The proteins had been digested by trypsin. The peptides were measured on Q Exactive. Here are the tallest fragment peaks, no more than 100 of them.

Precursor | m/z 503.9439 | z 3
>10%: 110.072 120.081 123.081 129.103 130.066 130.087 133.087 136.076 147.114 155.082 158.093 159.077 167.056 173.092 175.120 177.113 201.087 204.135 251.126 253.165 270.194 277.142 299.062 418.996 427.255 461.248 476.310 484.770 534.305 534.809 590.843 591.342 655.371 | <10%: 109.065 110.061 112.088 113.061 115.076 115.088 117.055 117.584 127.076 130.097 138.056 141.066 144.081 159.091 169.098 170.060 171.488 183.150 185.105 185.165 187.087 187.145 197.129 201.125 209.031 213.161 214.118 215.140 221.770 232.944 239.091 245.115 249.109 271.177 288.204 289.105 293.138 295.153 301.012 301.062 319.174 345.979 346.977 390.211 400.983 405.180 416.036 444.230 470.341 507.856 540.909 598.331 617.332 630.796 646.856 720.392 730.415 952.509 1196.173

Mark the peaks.
112.088 -> immonium R-NH3 | 120.081 -> immonium F | 136.076 -> immonium Y | 158.093 -> y1-NH3 | 173.092 -> a2 | 175.120 -> y1 | 201.087 -> b2 | 270.194 -> y2-H2O | 271.177 -> y2-NH3 | 288.204 -> y2 | 427.255 -> y6++ | 484.770 -> y7++ | 534.305 -> y8++ | 534.809 -> y8++ iso1 | 590.843 -> y9++ | 591.342 -> y9++ iso1 | 598.331 -> y4 | 646.856 -> y10-NH3++ | 655.371 -> y10++

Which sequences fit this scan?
{"AEELVDRVFYIR": 0.99}

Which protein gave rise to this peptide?
Putative Type IV pili biogenesis protein PilQ (NITMOv2_1246, A0A0K2G9X9), residues 328 to 339.

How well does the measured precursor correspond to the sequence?
Calc. m/z 503.9402, error +7.4 ppm.

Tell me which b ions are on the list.
b2.